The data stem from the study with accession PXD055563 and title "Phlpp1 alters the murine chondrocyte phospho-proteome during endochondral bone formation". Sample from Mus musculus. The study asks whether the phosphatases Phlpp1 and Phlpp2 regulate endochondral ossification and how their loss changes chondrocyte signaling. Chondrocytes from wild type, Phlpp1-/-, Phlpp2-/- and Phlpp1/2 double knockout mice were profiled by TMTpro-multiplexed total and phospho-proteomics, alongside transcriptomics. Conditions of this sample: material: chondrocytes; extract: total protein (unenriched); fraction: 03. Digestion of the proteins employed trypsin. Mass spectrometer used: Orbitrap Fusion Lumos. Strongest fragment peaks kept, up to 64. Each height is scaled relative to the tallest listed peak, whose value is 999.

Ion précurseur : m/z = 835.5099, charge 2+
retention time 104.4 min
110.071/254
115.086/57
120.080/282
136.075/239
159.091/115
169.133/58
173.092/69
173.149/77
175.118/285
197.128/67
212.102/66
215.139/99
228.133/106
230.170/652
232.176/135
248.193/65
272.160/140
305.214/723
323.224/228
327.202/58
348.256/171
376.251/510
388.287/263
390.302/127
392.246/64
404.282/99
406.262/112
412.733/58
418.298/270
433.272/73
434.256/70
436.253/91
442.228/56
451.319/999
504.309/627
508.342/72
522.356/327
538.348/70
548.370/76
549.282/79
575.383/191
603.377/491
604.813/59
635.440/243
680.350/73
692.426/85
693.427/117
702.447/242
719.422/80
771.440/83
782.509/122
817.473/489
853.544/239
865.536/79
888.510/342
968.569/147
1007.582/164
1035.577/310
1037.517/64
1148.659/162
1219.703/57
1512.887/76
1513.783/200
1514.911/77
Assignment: (tmtpro)-AQVVDAFLAK(tmtpro)
Estimated confidence: confident, 99%
PTMs: a TMTpro tag on the N-terminus and a TMTpro tag on K10
Molecular formula: C65[13C]14H130N14[15N]4O20
Precursor mass error: -0.4 ppm
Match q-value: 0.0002
Protein: Conserved oligomeric Golgi complex subunit 6 (Cog6, Q8R3I3)
Residues: 150-159
Measured neutral mass: 1669.005 Da
Annotation: 120.080 [Imm-F] | 228.133 [internal-QV] | 305.214 [cleaved tag] | 327.202 [internal-QVV] | 348.256 [a1] | 376.251 [b1] | 442.228 [internal-QVVD] | 451.319 [y1] | 504.309 [b2] | 522.356 [y2] | 575.383 [a3] | 603.377 [b3] | 635.440 [y3] | 702.447 [b4] | 782.509 [y4] | 817.473 [b5] | 853.544 [y5] | 888.510 [b6] | 968.569 [y6] | 1007.582 [a7] | 1035.577 [b7] | 1148.659 [b8] | 1219.703 [b9]